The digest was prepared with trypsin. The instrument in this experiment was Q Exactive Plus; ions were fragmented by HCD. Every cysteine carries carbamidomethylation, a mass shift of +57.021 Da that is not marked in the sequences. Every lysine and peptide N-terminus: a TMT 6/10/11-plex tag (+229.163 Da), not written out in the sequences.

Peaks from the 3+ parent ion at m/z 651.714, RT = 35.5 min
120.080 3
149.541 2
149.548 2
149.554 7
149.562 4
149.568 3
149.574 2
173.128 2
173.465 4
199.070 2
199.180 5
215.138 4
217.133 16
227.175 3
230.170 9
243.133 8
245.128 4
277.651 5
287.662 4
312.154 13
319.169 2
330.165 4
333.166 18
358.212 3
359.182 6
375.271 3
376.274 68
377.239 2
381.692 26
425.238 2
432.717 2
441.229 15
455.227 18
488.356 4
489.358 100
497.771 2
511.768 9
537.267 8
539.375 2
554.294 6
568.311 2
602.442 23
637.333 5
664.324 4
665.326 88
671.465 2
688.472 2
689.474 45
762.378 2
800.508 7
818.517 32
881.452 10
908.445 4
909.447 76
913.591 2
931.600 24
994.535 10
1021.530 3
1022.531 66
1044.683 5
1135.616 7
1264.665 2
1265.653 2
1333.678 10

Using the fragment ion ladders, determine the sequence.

The precursor is at m/z 651.714, its charge is 3+, and its neutral mass is 1952.120 Da.

y ladder as read from the C-terminus, with water plus a proton (19.018) as the base:
y1 376.274: +357.256 = K(+229.16)
y2 489.358: +113.084 = L/I
y3 602.442: +113.084 = L/I
y4 689.474: +87.032 = S
y5 818.517: +129.043 = E
y6 931.600: +113.083 = L/I
y7 1044.683: +113.083 = L/I
Remainder from the last y ion to MH+: 908.44 = unidentified residues

From a start of one proton (1.007), the b ions read from the N-terminal end:
b1 377.239: +376.232 = F with the terminal +229.16
b2 537.267: +160.028 = C(+57.02)
b3 665.326: +128.059 = Q
b4 762.378: +97.052 = P
b5 909.447: +147.069 = F
b6 1022.531: +113.084 = L/I
b7 1135.616: +113.085 = L/I
b8 1264.665: +129.049 = E

With a calculated mass of 1952.121 Da, FCQPFIIESLLK is the matched peptide. The masses do not tell L from I, so that choice is not read from the ladders.

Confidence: 0.99
Marked peaks: 489.358 -> y2 | 665.326 -> b3 | 909.447 -> b5 | 376.274 -> y1 | 1022.531 -> b6 | 689.474 -> y4 | 818.517 -> y5 | 931.600 -> y6 | 602.442 -> y3 | 217.133 -> internal PF-CO | 312.154 -> internal IES-H2O | 881.452 -> a5 | 1333.678 -> b9-H2O | 994.535 -> a6 | 230.170 -> whole tag | 243.133 -> internal IE | 537.267 -> b2 | 800.508 -> y5-H2O | 1135.616 -> b7 | 199.180 -> internal II-CO | 637.333 -> a3 | 1044.683 -> y7 | 330.165 -> internal IES | 215.138 -> internal IE-CO | 245.128 -> internal PF | 227.175 -> internal II | 358.212 -> internal PFI | 120.080 -> Imm-F | 762.378 -> b4 | 1264.665 -> b8 | 377.239 -> b1 | 671.465 -> y4-H2O | 913.591 -> y6-H2O